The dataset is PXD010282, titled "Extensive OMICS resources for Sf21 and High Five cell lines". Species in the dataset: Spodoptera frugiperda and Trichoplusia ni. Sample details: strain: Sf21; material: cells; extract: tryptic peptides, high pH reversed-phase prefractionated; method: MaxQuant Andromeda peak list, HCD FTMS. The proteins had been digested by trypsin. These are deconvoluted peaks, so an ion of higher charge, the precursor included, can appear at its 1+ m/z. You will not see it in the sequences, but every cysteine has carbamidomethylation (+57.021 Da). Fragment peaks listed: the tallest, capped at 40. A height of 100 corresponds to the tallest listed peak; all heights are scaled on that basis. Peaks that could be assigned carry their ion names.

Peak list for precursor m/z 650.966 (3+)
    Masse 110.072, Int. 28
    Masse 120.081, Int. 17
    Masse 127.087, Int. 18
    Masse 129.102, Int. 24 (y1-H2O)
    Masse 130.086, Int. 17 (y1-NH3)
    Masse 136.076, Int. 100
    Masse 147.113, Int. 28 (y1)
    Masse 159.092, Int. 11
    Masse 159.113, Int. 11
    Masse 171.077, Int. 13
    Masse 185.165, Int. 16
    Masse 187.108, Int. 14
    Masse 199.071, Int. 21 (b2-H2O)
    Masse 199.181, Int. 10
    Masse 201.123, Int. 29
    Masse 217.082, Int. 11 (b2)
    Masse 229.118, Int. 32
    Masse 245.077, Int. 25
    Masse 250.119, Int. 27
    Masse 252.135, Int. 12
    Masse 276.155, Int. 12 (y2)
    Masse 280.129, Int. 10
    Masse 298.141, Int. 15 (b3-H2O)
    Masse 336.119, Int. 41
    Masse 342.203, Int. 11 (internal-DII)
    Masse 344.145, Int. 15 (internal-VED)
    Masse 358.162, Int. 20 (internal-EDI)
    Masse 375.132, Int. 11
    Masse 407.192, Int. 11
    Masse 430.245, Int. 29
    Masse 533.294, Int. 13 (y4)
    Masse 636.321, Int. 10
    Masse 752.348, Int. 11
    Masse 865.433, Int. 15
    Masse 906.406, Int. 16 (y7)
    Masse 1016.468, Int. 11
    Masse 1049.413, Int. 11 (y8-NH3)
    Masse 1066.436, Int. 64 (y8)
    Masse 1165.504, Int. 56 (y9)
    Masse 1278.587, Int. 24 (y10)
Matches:
1. ESVEDIIVCEEDKEEK: high, 99%
Modified residues: only the fixed ones
Monoisotopic mass: 1949.8776 Da
Share of listed intensity explained: 41%
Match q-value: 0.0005
Protein: SFRICE_009896 (SFRICE_009896, A0A2H1WXX7)
Order not shown by the fragments: E1-S2, V3-I6, E10-D12, K13-E14